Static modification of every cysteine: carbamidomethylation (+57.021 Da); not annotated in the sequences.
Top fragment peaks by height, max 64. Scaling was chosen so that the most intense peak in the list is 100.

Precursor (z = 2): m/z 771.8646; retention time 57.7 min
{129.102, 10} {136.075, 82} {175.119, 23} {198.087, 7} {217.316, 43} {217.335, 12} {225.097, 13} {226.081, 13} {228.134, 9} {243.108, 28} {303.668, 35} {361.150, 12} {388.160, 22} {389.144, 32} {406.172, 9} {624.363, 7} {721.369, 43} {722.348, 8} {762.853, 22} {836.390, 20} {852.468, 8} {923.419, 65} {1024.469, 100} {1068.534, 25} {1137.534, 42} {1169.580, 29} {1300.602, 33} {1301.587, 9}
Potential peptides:
#1 QNYLTSDTNSLMR (99%)
Theoretical neutral mass: 1541.7144 Da; Error: +0.2 ppm; Bond coverage: 7 of 12; Measured neutral mass: 1541.715 Da; Stretches of unproven order: Q1-N2, T5-S6, N9-M12
What each peak is:
{129.102, 10}(unassigned) {136.075, 82}(Y immonium) {175.119, 23}(y1+) {198.087, 7}(unassigned) {217.316, 43}(unassigned) {217.335, 12}(unassigned) {225.097, 13}(b2-H2O+) {226.081, 13}(b2-NH3+) {228.134, 9}(unassigned) {243.108, 28}(b2+) {303.668, 35}(unassigned) {361.150, 12}(unassigned) {388.160, 22}(b3-H2O+) {389.144, 32}(b3-NH3+) {406.172, 9}(b3+) {624.363, 7}(unassigned) {721.369, 43}(y6+) {722.348, 8}(unassigned) {762.853, 22}(p-H2O++) {836.390, 20}(y7+) {852.468, 8}(unassigned) {923.419, 65}(b8+) {1024.469, 100}(y9+) {1068.534, 25}(unassigned) {1137.534, 42}(unassigned) {1169.580, 29}(unassigned) {1300.602, 33}(y11+) {1301.587, 9}(unassigned)

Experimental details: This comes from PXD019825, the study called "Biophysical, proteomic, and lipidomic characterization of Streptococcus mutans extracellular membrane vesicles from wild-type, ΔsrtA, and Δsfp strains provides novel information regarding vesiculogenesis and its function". The sample under study is from Streptococcus mutans serotype C. Sample conditions: material: cytoplasmic membrane; medium: Terleckyj defined medium; genotype: wild type. Proteins were subjected to digestion with trypsin. The experiment used Q Exactive HF as its mass spectrometer.